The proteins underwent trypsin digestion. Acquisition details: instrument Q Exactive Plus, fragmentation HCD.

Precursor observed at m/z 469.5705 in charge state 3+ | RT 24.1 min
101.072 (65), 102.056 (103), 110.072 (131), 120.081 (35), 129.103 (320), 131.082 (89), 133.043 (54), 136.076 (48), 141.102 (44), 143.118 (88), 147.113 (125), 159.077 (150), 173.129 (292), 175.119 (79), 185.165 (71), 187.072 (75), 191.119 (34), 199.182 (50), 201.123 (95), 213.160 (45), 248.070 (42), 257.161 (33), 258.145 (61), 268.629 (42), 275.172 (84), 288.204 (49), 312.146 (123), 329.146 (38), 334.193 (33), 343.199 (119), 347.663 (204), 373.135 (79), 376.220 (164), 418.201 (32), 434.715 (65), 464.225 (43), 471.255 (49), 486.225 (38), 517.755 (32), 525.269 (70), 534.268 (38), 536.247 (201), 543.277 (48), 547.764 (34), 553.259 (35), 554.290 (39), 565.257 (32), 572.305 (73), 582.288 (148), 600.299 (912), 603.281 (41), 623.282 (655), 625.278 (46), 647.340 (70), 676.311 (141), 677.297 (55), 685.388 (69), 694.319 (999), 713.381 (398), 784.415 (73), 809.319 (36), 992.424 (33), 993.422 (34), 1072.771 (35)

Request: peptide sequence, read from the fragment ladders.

The uncharged mass of the precursor at m/z 469.5705 (3+) is 1405.690 Da.

Here is the y series, read from the C-terminus and starting from water plus a proton (19.018):
y1 147.113: +128.095 = K
y2 275.172: +128.059 = Q
y3 376.220: +101.048 = T
y4 536.247: +160.027 = C(+57.02)
y5 623.282: +87.035 = S
y6 694.319: +71.037 = A
From the final y ion to the whole peptide (MH+): 712.38 = an unassigned stretch

b series, read from the N-terminus, starting from a proton (1.007):
b(n) 543.277: +542.270 = an unassigned stretch
b(n) 600.299: +57.022 = G
b(n) 713.381: +113.082 = L/I
b(n) 784.415: +71.034 = A

Partial sequence: (542.270 Da)GLASC[Carbamidomethyl]TQK. I and L are not distinguished.

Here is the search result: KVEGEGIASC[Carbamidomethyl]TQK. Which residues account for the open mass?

542.270 = KVEGE (calculated 542.270)
Peptide mass: 1405.687 Da (calculated).

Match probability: 0.99
Identified fragments:
mz,ion
147.113,y1 +K
275.172,y2 +Q
376.220,y3 +T
536.247,y4 +C[Carbamidomethyl]
268.629,y4++
623.282,y5 +S
312.146,y5++
694.319,y6 +A
347.663,y6++
543.277,b5
600.299,b6 +G
713.381,b7 +I
784.415,b8 +A
129.103,y1-H2O
257.161,y2-H2O
258.145,y2-NH3
676.311,y6-H2O
677.297,y6-NH3
525.269,b5-H2O
582.288,b6-H2O
572.305,a6
685.388,a7
131.082,int(AS-CO)
159.077,int(AS)
187.072,int(EG)
248.070,int(SC[Carbamidomethyl])
373.135,int(EGEG)
101.072,Imm-Q
102.056,Imm-E
133.043,Imm-C(cam)